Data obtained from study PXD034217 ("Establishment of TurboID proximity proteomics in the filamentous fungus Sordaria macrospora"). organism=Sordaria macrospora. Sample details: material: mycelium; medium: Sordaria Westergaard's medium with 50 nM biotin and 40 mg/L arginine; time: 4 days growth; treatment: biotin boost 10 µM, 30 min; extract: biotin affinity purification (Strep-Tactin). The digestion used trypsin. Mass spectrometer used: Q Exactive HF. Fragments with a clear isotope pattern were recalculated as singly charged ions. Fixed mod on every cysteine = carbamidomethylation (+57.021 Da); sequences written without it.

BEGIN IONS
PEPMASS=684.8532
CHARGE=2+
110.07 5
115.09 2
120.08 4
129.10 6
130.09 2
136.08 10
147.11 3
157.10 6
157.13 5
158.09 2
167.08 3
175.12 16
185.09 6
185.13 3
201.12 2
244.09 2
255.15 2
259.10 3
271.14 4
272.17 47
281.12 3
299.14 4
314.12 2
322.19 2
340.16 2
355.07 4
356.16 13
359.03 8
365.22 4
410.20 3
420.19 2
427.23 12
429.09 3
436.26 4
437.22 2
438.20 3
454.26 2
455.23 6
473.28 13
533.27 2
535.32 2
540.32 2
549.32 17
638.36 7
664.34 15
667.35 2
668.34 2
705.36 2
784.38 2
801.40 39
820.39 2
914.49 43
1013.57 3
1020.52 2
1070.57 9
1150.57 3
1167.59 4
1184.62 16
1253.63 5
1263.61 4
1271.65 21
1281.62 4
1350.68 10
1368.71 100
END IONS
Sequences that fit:
#1 PSNGVLHDLNFR (99%)
Formula: C60H93N19O18
Calculated mass: 1367.6946 Da
Error: -2.0 ppm
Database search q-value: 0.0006
Neutral mass: 1367.692 Da
Stretches of unproven order: L9-N10
Explained peaks:
- 110.07: H immonium
- 120.08: F immonium
- 157.10: a(2)
- 158.09: y(1)-NH3
- 167.08: b(2)-H2O
- 175.12: y(1)
- 185.09: b(2)
- 259.10: internal SNG
- 271.14: a(3)
- 281.12: b(3)-H2O
- 299.14: b(3)
- 322.19: y(2)
- 356.16: b(4)
- 427.23: a(5)
- 437.22: b(5)-H2O
- 438.20: b(5)-NH3
- 455.23: b(5)
- 549.32: y(4)
- 664.34: y(5)
- 705.36: b(7)
- 784.38: y(6)-NH3
- 801.40: y(6)
- 820.39: b(8)
- 914.49: y(7)
- 1013.57: y(8)
- 1070.57: y(9)
- 1167.59: y(10)-NH3
- 1184.62: y(10)
- 1253.63: y(11)-H2O
- 1271.65: y(11)
- 1368.71: precursor